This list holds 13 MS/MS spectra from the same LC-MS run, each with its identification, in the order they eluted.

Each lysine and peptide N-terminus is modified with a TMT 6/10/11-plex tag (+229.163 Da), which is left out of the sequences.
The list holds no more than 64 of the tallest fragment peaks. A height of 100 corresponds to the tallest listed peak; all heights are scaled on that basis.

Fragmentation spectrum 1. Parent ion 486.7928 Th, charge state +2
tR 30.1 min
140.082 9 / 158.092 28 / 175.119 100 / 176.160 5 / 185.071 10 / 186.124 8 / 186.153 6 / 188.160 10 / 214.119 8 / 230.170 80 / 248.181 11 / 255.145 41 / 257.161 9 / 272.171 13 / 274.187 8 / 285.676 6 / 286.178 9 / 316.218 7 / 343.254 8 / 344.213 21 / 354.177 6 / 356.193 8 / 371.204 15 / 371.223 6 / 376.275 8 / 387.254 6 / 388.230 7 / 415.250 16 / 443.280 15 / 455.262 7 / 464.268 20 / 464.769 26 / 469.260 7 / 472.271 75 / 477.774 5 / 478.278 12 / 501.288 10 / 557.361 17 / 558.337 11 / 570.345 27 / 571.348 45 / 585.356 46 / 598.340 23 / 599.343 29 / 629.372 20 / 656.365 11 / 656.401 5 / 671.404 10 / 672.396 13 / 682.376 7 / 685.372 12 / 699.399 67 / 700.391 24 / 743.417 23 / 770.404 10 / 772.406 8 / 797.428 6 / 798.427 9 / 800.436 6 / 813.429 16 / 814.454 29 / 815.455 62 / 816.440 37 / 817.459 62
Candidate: NAGINVR
Estimated probability: 0.99
Chemical formula: C38[13C]4H74N13[15N]O12
Intensity explained: 44%
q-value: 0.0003
Matched peaks:
- 175.119: y1
- 230.170: cleaved tag
- 472.271: b3
- 699.399: b5
- 585.356: b4
- 158.092: y1-NH3
- 344.213: b1
- 629.372: y6
- 557.361: a4
- 415.250: b2
- 371.204: y3-NH3
- 478.278: precursor-NH3++
- 558.337: y5
- 671.404: a5
- 257.161: y2-NH3
- 356.193: int(AGIN)
- 274.187: y2
- 316.218: a1
- 388.230: y3
- 682.376: b5-NH3
- 387.254: a2

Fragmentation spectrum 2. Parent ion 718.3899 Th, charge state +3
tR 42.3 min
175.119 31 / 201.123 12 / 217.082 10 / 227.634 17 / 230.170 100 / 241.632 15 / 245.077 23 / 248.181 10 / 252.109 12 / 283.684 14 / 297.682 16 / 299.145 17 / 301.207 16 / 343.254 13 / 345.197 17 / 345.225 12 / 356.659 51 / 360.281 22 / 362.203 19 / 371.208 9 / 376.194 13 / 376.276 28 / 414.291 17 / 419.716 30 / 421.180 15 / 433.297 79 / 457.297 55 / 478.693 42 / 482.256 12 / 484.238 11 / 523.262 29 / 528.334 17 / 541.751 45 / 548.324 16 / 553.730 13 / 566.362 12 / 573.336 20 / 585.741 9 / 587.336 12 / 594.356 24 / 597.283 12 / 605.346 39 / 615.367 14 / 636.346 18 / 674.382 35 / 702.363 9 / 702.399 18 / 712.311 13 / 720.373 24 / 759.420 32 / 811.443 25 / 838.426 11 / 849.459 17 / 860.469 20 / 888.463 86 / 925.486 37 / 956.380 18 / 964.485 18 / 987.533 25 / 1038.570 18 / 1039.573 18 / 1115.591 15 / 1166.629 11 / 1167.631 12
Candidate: AINSSGEVQINHTVEVAR
Estimated probability: 0.99
Chemical formula: C88[13C]4H154N27[15N]O31
Intensity explained: 39%
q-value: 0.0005
Matched peaks:
- 230.170: cleaved tag
- 888.463: b7
- 925.486: y8
- 674.382: y6
- 759.420: b6
- 175.119: y1
- 987.533: b8
- 811.443: y7
- 573.336: y5
- 860.469: a7
- 1039.573: y9 iso1
- 1038.570: y9
- 702.399: b5
- 528.334: b3
- 414.291: b2
- 301.207: b1
- 1115.591: b9
- 615.367: b4
- 345.225: y3
- 1167.631: y10 iso1
- 1166.629: y10

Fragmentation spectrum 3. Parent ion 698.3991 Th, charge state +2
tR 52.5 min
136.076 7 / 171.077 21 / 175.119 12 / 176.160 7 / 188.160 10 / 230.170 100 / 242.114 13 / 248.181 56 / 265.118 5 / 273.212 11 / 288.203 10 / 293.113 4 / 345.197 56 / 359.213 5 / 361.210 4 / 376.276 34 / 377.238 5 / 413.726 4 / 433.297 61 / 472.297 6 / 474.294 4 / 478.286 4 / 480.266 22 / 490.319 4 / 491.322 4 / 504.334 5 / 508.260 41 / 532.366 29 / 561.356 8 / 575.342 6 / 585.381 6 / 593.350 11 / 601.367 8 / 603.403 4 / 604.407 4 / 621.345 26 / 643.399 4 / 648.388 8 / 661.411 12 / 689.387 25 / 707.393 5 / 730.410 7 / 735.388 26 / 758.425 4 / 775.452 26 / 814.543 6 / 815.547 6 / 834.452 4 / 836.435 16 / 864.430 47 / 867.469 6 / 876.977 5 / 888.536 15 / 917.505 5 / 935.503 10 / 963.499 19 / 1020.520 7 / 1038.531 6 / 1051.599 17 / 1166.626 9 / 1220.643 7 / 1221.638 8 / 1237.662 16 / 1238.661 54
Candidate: DYLNEVGK
Estimated probability: 0.99
Chemical formula: C57[13C]8H104N12[15N]2O19
Intensity explained: 62%
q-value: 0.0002
Matched peaks:
- 230.170: cleaved tag
- 433.297: y2
- 345.197: b1
- 864.430: b5
- 508.260: b2
- 376.276: y1
- 532.366: y3
- 775.452: y5
- 735.388: b4
- 621.345: b3
- 689.387: precursor-H2O++
- 480.266: a2
- 963.499: b6
- 1051.599: y7
- 836.435: a5
- 888.536: y6
- 661.411: y4
- 593.350: a3
- 935.503: a6
- 136.076: imm. Y
- 1020.520: b7
- 707.393: a4
- 758.425: y5-NH3
- 643.399: y4-H2O

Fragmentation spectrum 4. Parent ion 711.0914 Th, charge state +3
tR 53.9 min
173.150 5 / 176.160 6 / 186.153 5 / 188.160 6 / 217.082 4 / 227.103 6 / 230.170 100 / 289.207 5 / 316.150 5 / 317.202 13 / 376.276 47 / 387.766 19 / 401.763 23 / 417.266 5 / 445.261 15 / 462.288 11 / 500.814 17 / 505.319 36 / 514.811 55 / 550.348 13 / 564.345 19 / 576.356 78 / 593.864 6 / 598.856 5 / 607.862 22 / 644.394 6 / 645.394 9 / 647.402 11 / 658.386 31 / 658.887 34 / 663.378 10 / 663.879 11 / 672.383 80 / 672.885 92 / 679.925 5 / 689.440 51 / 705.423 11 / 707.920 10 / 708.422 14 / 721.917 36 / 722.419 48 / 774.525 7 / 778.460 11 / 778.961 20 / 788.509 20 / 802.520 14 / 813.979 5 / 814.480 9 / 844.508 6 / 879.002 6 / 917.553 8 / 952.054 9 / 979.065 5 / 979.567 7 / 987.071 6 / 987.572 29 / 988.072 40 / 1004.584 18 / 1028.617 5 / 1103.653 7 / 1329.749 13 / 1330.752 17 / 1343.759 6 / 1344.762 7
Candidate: SQKPEVSEVIAEK
Estimated probability: 0.99
Chemical formula: C86[13C]12H166N19[15N]3O29
Intensity explained: 75%
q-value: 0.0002
Matched peaks:
- 230.170: cleaved tag
- 672.885: b8++ iso1
- 672.383: b8++
- 576.356: y3
- 514.811: b5++
- 689.440: y4
- 722.419: b9++ iso1
- 376.276: y1
- 721.917: b9++
- 505.319: y2
- 401.763: b3++
- 607.862: b7++
- 788.509: y5
- 778.961: b10++ iso1
- 564.345: b6++
- 1004.584: y7
- 1330.752: y10 iso1
- 445.261: b2
- 802.520: b3
- 317.202: b1
- 1329.749: y10
- 663.879: b8-H2O++ iso1
- 705.423: precursor-NH3+++
- 778.460: b10++
- 663.378: b8-H2O++
- 814.480: b11++ iso1
- 917.553: y6
- 1103.653: y8
- 774.525: a3
- 1344.762: b8 iso1
- 1343.759: b8
- 227.103: int(PE)
- 417.266: a2
- 289.207: a1
- 598.856: b7-H2O++
- 813.979: b11++
- 316.150: int(EVS)
- 1028.617: b5
- 217.082: int(SE)

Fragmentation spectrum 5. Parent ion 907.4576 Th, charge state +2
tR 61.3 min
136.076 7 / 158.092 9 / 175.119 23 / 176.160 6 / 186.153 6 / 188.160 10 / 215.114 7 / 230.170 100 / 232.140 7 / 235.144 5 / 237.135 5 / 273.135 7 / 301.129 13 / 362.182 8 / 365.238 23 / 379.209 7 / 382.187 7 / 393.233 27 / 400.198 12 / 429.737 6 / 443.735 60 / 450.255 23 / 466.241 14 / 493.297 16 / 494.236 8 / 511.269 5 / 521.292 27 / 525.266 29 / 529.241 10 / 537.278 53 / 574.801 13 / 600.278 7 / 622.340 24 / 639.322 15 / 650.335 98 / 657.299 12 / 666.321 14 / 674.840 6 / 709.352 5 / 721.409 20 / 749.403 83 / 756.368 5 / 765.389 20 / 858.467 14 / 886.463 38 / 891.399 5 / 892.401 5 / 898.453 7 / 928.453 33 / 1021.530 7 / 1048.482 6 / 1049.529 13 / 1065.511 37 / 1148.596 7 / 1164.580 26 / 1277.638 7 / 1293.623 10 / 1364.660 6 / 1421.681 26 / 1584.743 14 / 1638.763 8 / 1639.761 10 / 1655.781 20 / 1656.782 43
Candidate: YGAEVHYVEASFGR
Estimated probability: 0.99
Chemical formula: C80[13C]4H121N20[15N]O24
Intensity explained: 80%
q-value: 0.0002
Matched peaks:
- 230.170: cleaved tag
- 650.335: b4
- 749.403: b5
- 537.278: y5
- 886.463: b6
- 1065.511: y9
- 928.453: y8
- 525.266: b7++
- 521.292: b3
- 393.233: b1
- 1421.681: y13
- 1164.580: y10
- 622.340: a4
- 450.255: b2
- 175.119: y1
- 365.238: a1
- 721.409: a5
- 765.389: y7
- 493.297: a3
- 639.322: b9++
- 466.241: y4
- 666.321: y6
- 858.467: a6
- 574.801: b8++
- 1049.529: b7
- 301.129: int(HY)
- 400.198: int(VHY)
- 529.241: int(EVHY)
- 1293.623: y11
- 158.092: y1-NH3
- 362.182: y3-NH3
- 379.209: y3
- 1277.638: b9
- 273.135: int(HY-CO)
- 215.114: y2-NH3
- 1021.530: a7
- 1148.596: b8
- 232.140: y2
- 136.076: imm. Y
- 898.453: precursor-H2O++
- 1364.660: y12
- 1048.482: y9-NH3
- 674.840: b10++
- 237.135: int(VH)
- 709.352: b11-H2O++

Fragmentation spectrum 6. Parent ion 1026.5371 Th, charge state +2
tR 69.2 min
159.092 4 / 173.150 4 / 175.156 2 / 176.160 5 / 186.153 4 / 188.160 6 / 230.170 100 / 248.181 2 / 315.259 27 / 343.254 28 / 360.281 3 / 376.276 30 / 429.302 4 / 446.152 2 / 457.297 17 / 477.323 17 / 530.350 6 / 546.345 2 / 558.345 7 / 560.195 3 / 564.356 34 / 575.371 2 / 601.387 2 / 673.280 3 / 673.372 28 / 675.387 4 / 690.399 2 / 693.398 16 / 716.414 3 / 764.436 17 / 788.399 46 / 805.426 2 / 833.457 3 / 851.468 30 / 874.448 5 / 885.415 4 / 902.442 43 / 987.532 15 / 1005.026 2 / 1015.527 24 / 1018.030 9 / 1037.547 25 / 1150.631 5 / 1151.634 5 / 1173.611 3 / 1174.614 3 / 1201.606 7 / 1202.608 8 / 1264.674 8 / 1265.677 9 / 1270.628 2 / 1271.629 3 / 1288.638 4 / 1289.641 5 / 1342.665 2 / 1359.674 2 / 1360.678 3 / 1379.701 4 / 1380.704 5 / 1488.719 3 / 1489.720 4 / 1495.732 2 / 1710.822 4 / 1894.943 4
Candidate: INTDDNIWSAESTK
Estimated probability: 0.99
Chemical formula: C83[13C]8H144N20[15N]2O31
Intensity explained: 92%
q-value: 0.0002
Matched peaks:
- 230.170: cleaved tag
- 788.399: b5
- 902.442: b6
- 564.356: y3
- 376.276: y1
- 851.468: y6
- 673.372: b4
- 343.254: b1
- 315.259: a1
- 1037.547: y7
- 1015.527: b7
- 764.436: y5
- 457.297: b2
- 477.323: y2
- 693.398: y4
- 987.532: a7
- 1018.030: precursor-NH3++
- 1265.677: y9 iso1
- 1264.674: y9
- 1202.608: b8 iso1
- 1201.606: b8
- 558.345: b3
- 530.350: a3
- 874.448: a6
- 1289.641: b9 iso1
- 1380.704: y10 iso1
- 1151.634: y8 iso1
- 1150.631: y8
- 1379.701: y10
- 1489.720: b11 iso1
- 159.092: imm. W
- 675.387: y4-H2O
- 885.415: b6-NH3
- 1288.638: b9
- 429.302: a2
- 1271.629: b9-H2O iso1
- 1174.614: a8 iso1
- 1173.611: a8
- 833.457: y6-H2O
- 1488.719: b11
- 1360.678: b10 iso1
- 1270.628: b9-H2O
- 446.152: int(NTDD)
- 1359.674: b10
- 546.345: y3-H2O

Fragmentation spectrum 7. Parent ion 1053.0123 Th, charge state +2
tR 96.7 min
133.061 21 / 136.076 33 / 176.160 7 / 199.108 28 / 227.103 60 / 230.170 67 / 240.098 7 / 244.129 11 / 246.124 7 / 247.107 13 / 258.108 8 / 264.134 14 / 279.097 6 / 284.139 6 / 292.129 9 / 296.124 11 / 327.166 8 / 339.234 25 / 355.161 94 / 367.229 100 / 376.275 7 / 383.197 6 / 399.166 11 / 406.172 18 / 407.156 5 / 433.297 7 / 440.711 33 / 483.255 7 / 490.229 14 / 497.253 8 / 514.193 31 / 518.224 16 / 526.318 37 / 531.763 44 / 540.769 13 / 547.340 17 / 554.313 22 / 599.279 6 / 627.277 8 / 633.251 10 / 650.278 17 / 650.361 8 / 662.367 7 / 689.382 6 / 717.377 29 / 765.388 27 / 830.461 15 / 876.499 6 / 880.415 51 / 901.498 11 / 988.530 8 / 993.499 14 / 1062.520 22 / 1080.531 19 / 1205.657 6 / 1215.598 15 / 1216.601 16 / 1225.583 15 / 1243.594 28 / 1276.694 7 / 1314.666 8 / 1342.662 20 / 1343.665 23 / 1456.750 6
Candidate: HPWDDISYVIPEQYN
Estimated probability: 0.99
Chemical formula: C95[13C]4H138N21[15N]O29
Intensity explained: 64%
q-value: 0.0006
Matched peaks:
- 367.229: b1
- 355.161: int(PEQ)
- 230.170: cleaved tag
- 880.415: b5
- 531.763: b7-H2O++
- 136.076: imm. Y
- 514.193: int(PWDD)
- 1243.594: b8
- 765.388: b4
- 339.234: a1
- 1343.665: b9 iso1
- 1062.520: b7-H2O
- 133.061: y1
- 1342.662: b9
- 1080.531: b7
- 406.172: y3-H2O
- 650.278: y5
- 1216.601: a8 iso1
- 518.224: int(PEQY)
- 1225.583: b8-H2O
- 1215.598: a8
- 993.499: b6
- 540.769: b7++
- 296.124: y2
- 399.166: int(PWD)
- 633.251: y5-NH3
- 650.361: b3
- 1314.666: a9
- 627.277: int(PWDDI)
- 279.097: y2-NH3
- 407.156: y3-NH3

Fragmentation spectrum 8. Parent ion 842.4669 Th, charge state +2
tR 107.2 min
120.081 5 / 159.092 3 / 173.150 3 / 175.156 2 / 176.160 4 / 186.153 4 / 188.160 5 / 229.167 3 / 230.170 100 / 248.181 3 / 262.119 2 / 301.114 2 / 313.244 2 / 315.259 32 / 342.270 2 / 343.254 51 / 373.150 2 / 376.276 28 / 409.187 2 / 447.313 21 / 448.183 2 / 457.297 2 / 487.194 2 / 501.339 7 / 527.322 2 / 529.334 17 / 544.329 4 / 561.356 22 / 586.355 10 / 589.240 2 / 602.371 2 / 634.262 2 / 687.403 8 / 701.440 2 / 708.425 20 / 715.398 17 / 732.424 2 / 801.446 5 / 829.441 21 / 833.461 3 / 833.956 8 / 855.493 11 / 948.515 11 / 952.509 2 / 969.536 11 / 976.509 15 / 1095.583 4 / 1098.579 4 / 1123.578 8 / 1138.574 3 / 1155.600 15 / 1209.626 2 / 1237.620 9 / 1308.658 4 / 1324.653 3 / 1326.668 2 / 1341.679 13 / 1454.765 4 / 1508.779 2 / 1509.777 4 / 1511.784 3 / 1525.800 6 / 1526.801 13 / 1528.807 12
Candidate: LWGENFFNAK
Estimated probability: 0.99
Chemical formula: C75[13C]8H120N16[15N]2O19
Intensity explained: 85%
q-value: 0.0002
Matched peaks:
- 230.170: cleaved tag
- 343.254: b1
- 315.259: a1
- 376.276: y1
- 561.356: y3
- 829.441: b5
- 447.313: y2
- 708.425: y4
- 529.334: b2
- 715.398: b4
- 1155.600: y8
- 976.509: b6
- 1341.679: y9
- 969.536: y6
- 855.493: y5
- 948.515: a6
- 586.355: b3
- 1237.620: b8
- 1123.578: b7
- 833.956: precursor-NH3++
- 687.403: a4
- 501.339: a2
- 801.446: a5
- 120.081: imm. F
- 1308.658: b9
- 1095.583: a7
- 1098.579: y7
- 544.329: y3-NH3
- 1324.653: y9-NH3
- 159.092: imm. W
- 833.461: precursor-H2O++
- 1138.574: y8-NH3
- 952.509: y6-NH3
- 262.119: int(NF)
- 1209.626: a8
- 373.150: int(WGE)
- 301.114: int(GEN)
- 409.187: int(NFF)
- 487.194: int(WGEN)
- 448.183: int(GENF)

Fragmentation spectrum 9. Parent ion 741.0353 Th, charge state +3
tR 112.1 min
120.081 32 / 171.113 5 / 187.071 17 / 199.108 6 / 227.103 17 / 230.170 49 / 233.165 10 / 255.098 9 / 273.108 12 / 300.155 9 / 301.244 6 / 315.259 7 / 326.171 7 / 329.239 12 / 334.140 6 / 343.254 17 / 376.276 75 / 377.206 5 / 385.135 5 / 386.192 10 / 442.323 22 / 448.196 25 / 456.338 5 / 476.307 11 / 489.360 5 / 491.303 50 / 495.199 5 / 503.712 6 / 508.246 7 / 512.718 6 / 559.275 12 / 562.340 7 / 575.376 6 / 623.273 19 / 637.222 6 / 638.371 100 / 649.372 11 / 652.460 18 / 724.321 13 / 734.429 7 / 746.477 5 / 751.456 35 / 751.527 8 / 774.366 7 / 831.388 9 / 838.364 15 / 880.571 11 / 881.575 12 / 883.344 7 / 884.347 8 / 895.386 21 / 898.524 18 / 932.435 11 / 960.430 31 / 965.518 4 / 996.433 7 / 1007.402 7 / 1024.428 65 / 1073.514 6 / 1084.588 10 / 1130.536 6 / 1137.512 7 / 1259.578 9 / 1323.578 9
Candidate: M[Oxidation]MDTNGELGEFLFDK
Estimated probability: 0.90
Competing matches: MM[Oxidation]DTNGELGEFLFDK (0.05)
The fragments leave the site open.
Chemical formula: C92[13C]8H155N19[15N]2O31S2
Intensity explained: 68%
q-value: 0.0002
Matched peaks under the best match:
- 638.371: y3
- 376.276: y1
- 1024.428: b7
- 491.303: y2
- 230.170: cleaved tag
- 751.456: y4
- 120.081: imm. F
- 960.430: b7-CH4SO
- 895.386: b6
- 623.273: b3
- 898.524: y5
- 187.071: int(GE)
- 838.364: b5
- 724.321: b4
- 559.275: b3-CH4SO
- 1084.588: y7
- 1259.578: b10-CH4SO
- 300.155: int(GEL)
- 1323.578: b10
- 831.388: b6-CH4SO
- 1007.402: b7-NH3
- 774.366: b5-CH4SO
- 996.433: a7
- 1137.512: b8
- 508.246: b2
- 734.429: y4-NH3
- 334.140: int(GEF)
- 1073.514: b8-CH4SO
- 1130.536: b9-CH4SO
- 377.206: b1
- 171.113: int(LG)

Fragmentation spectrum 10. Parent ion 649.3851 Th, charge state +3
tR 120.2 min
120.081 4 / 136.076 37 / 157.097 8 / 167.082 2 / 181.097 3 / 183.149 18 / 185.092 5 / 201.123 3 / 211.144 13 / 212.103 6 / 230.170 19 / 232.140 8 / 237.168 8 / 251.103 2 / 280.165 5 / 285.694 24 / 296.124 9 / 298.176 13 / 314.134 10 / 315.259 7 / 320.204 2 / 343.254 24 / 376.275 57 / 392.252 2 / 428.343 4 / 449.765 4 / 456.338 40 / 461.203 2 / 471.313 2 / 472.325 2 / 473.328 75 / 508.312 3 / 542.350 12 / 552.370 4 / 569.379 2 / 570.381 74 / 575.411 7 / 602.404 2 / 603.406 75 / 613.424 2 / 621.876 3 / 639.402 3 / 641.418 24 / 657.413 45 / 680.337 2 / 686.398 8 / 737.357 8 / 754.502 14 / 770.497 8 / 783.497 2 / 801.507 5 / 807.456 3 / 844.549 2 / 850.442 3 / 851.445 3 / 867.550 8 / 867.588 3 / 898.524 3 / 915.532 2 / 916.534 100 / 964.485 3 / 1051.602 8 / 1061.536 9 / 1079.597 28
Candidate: LIFPTDYPLSPPK
Estimated probability: 0.99
Chemical formula: C89[13C]8H150N16[15N]2O23
Intensity explained: 85%
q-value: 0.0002
Matched peaks:
- 916.534: b6
- 473.328: y2
- 603.406: b3
- 570.381: y3
- 376.275: y1
- 657.413: y4
- 456.338: b2
- 136.076: imm. Y
- 1079.597: b7
- 343.254: b1
- 285.694: y3++
- 230.170: cleaved tag
- 183.149: int(PL-CO)
- 298.176: int(PLS)
- 211.144: int(PL)
- 314.134: int(PTD)
- 296.124: int(PTD-H2O)
- 1051.602: a7
- 237.168: y2++
- 770.497: y5
- 867.550: y6
- 157.097: int(SP-CO)
- 575.411: a3
- 315.259: a1
- 801.507: b5
- 185.092: int(SP)
- 280.165: int(PLS-H2O)
- 428.343: a2
- 120.081: imm. F
- 552.370: y3-H2O
- 898.524: b6-H2O
- 201.123: int(LS)
- 639.402: y4-H2O
- 461.203: int(FPTD)
- 320.204: y4-H2O++
- 783.497: b5-H2O
- 167.082: int(SP-H2O)

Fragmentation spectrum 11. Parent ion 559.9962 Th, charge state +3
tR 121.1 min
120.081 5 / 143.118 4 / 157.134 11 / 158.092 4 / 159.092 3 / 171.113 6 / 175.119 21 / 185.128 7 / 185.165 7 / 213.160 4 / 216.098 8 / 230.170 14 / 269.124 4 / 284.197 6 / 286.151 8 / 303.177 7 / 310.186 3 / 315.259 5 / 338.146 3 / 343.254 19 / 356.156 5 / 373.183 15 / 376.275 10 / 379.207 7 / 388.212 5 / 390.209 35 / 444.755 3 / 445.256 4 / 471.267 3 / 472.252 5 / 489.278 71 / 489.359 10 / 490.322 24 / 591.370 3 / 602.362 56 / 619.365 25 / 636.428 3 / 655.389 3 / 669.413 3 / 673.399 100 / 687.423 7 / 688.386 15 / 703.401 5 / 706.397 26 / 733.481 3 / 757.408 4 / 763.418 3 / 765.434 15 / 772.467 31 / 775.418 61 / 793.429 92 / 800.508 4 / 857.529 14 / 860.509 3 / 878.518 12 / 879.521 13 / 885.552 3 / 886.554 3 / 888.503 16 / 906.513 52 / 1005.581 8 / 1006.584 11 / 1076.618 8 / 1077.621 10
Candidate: LFESSLVAIVSQR
Estimated probability: 0.99
Chemical formula: C73[13C]4H129N18[15N]O22
Intensity explained: 88%
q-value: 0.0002
Matched peaks:
- 673.399: y6
- 793.429: b5
- 489.278: y4
- 775.418: b5-H2O
- 602.362: y5
- 906.513: b6
- 390.209: y3
- 772.467: y7
- 706.397: b4
- 619.365: b3
- 490.322: b2
- 175.119: y1
- 343.254: b1
- 888.503: b6-H2O
- 688.386: b4-H2O
- 765.434: a5
- 373.183: y3-NH3
- 230.170: cleaved tag
- 879.521: a6 iso1
- 878.518: a6
- 157.134: int(AI-CO)
- 1077.621: b8 iso1
- 216.098: int(SQ)
- 1005.581: b7
- 1076.618: b8
- 286.151: y2-NH3
- 185.165: int(LV-CO)
- 185.128: int(AI)
- 303.177: y2
- 284.197: int(LVA)
- 171.113: int(VA)
- 315.259: a1
- 120.081: imm. F
- 472.252: y4-NH3
- 213.160: int(LV)
- 158.092: y1-NH3
- 143.118: int(VA-CO)
- 591.370: a3
- 471.267: y4-H2O
- 885.552: y8
- 655.389: y6-H2O

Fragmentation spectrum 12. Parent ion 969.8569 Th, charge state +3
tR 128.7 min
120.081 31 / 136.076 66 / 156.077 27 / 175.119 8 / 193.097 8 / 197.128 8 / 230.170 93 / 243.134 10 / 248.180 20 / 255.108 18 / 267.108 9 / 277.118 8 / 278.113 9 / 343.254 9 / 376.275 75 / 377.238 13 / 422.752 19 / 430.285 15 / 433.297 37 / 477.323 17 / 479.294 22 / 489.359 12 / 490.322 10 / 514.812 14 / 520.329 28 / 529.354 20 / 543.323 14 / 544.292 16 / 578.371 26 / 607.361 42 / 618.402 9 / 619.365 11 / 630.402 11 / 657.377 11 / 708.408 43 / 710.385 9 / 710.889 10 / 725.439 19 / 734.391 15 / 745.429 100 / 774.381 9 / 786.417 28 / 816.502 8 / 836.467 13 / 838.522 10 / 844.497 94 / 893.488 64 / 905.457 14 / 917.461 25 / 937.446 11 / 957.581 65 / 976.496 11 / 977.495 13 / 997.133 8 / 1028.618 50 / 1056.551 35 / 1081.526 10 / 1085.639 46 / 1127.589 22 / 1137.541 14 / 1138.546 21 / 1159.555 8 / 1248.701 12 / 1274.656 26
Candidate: SIVTDVLAGYNGTIFAYGQTSSGK
Estimated probability: 0.98
Chemical formula: C125[13C]8H209N29[15N]2O41
Intensity explained: 64%
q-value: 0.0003
Matched peaks:
- 745.429: b5
- 844.497: b6
- 230.170: cleaved tag
- 376.275: y1
- 136.076: imm. Y
- 957.581: b7
- 893.488: y7
- 1028.618: b8
- 1085.639: b9
- 708.408: y5
- 607.361: y4
- 433.297: y2
- 1056.551: y8
- 120.081: imm. F
- 520.329: y3
- 1274.656: y10
- 1127.589: y9
- 529.354: b3
- 430.285: b2
- 836.467: y6
- 1248.701: b10
- 630.402: b4
- 278.113: int(YN)
- 816.502: a6

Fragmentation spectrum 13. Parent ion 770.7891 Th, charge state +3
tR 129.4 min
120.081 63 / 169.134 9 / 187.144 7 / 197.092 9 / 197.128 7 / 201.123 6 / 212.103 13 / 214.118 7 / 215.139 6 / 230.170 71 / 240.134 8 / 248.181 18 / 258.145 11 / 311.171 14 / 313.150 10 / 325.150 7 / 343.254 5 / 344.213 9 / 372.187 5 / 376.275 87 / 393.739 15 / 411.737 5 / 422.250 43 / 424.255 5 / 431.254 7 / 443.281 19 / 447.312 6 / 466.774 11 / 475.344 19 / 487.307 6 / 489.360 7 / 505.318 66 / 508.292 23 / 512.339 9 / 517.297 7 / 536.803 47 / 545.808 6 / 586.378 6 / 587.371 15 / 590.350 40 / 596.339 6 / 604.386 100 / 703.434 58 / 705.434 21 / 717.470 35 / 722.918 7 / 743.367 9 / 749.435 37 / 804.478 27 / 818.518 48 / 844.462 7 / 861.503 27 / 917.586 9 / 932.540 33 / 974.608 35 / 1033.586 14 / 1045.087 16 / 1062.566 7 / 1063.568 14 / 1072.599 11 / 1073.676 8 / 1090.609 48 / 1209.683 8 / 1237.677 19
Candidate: NVFITGATGFVGVTIVEK
Estimated probability: 0.99
Chemical formula: C102[13C]8H178N22[15N]2O29
Intensity explained: 67%
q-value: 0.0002
Matched peaks:
- 604.386: y3
- 376.275: y1
- 230.170: cleaved tag
- 505.318: y2
- 120.081: imm. F
- 703.434: b4
- 818.518: y5
- 1090.609: b9
- 590.350: b3
- 974.608: y7
- 717.470: y4
- 932.540: b7
- 804.478: b5
- 861.503: b6
- 443.281: b2
- 1237.677: b10
- 1033.586: b8
- 1072.599: b9-H2O
- 258.145: int(GVT)
- 917.586: y6
- 344.213: b1
- 1209.683: a10
- 240.134: int(GVT-H2O)
- 1073.676: y8
- 197.128: int(IT-H2O)
- 187.144: int(IT-CO)
- 215.139: int(IT)
- 201.123: int(VT)
- 586.378: y3-H2O
- 487.307: y2-H2O

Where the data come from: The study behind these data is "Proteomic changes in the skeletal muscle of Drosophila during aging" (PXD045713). Sample from Drosophila melanogaster. Experimental condition: run type: fraction series; strain: w1118; material: thorax (skeletal muscle), male; mixed conditions: age 1 week and 8 weeks; fraction: 14. Proteins were subjected to digestion with trypsin. Measured on Orbitrap Fusion (HCD).